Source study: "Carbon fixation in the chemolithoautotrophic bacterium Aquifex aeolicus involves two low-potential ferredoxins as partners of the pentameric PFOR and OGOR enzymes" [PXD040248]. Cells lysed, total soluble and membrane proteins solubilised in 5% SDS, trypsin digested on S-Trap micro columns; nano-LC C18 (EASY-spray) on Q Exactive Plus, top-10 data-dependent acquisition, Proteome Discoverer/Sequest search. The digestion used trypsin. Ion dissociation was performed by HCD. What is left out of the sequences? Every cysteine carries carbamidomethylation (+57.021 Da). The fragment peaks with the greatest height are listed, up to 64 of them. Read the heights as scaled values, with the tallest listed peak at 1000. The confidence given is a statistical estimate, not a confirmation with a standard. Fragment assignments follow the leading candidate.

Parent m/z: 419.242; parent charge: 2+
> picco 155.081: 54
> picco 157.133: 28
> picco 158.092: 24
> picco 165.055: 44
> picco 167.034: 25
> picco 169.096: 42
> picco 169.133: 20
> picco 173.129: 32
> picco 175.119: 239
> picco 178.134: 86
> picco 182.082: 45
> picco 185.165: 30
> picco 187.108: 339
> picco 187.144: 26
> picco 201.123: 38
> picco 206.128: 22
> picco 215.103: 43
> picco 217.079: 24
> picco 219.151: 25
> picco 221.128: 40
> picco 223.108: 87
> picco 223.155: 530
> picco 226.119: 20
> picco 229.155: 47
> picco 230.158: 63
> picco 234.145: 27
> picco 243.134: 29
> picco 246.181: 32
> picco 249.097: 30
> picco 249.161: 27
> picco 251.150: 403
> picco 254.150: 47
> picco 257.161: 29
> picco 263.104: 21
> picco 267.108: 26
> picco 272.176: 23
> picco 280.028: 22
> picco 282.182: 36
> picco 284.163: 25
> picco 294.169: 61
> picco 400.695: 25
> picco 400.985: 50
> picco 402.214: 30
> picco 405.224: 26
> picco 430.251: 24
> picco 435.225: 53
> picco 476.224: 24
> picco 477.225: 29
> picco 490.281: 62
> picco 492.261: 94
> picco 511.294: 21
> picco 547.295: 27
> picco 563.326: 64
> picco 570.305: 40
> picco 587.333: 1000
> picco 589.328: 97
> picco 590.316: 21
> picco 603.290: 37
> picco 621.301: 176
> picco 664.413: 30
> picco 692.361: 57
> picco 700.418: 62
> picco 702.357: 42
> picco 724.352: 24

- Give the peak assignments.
  m/z 158.092: y1-NH3
m/z 169.096: internal-PA
m/z 175.119: y1
m/z 223.155: a2
m/z 251.150: b2
m/z 282.182: internal-LPA
m/z 294.169: y5++
m/z 402.214: y3-NH3
m/z 490.281: y4
m/z 570.305: y5-NH3
m/z 587.333: y5
m/z 700.418: y6

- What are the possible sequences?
  HLPALMR (0.90)

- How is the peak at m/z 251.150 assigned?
  The signal at m/z 251.150 corresponds to b2, namely the first 2 residues (HL), charge 1+.

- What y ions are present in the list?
  y1, y4, y5 and y6.

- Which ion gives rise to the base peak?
  m/z 587.333: y5, the last 5 residues (PALMR), charge 1+.

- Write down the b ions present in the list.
  b2.